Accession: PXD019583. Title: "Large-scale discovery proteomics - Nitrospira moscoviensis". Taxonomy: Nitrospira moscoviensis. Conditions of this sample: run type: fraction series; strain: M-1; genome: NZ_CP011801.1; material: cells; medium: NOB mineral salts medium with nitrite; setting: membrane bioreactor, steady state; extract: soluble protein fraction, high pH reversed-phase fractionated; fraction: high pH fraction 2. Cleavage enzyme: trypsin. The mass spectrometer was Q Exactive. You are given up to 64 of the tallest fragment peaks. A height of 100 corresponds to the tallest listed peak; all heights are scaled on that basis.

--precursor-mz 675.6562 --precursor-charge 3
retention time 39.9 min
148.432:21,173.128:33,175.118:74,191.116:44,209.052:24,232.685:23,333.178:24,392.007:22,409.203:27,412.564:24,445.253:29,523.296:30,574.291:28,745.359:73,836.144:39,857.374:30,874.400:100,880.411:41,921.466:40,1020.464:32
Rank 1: LHSINGEEASIENGEQAAR
Reliability: 90%
Explained intensity: 54% | Species: Nitrospira moscoviensis | Observed mass: 2023.947 Da | Residues whose order the peaks leave open: L1-E8, A9-I11, N13-G14, Q16-A18
Fragment assignments: y1 (175.118) | y4 (445.253) | y5 (574.291) | y7 (745.359) | y8-NH3 (857.374) | y8 (874.400) | b8 (880.411) | b10-H2O (1020.464)